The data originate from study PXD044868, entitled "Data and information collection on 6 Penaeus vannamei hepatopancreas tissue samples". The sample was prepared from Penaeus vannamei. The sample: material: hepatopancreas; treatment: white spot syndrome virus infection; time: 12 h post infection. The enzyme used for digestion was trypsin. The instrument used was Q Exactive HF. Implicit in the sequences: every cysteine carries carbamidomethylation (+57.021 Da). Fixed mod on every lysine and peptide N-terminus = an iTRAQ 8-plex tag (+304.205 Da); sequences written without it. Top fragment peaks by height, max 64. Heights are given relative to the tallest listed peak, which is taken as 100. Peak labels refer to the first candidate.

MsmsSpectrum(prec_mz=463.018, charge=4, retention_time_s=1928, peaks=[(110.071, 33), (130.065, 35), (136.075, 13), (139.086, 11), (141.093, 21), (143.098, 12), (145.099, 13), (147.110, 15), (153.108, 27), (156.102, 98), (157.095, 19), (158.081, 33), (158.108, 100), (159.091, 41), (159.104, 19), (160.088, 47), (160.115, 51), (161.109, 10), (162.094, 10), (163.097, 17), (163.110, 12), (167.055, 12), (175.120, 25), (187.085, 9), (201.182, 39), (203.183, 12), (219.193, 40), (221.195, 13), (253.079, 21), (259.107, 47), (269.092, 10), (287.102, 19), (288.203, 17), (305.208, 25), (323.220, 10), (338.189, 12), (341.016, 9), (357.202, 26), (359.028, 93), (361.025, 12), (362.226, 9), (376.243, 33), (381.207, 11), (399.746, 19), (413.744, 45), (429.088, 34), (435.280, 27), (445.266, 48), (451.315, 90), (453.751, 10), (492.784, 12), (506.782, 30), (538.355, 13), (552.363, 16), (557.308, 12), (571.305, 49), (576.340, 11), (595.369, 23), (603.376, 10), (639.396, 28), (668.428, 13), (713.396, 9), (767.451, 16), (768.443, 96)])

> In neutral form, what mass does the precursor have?
Mass (neutral) 1848.043 Da, computed as (m/z − 1.00728) × 4.

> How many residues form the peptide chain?
The peptide has 10 residues.

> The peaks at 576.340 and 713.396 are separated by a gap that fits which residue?
With a residue mass of 137.059, histidine (H) matches the gap of 137.056.

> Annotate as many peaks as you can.
451.315 (y1 +K), 538.355 (y2 +S), 595.369 (y3 +G), 576.340 (b2 +RD), 713.396 (b3 +H), 357.202 (b3++), 413.744 (b4++ +L), 506.782 (b5++ +W), 338.189 (b5+++), 571.305 (b6++ +E), 381.207 (b6+++), 110.071 (immonium H), 159.091 (immonium W)

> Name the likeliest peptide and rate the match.
RDHLWELGSK (very high, 99%)

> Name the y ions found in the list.
y1, y2 and y3.

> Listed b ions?
b2, b3, b4, b5 and b6.

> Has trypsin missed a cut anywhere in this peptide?
The enzyme failed to cut after R1, giving a count of 1.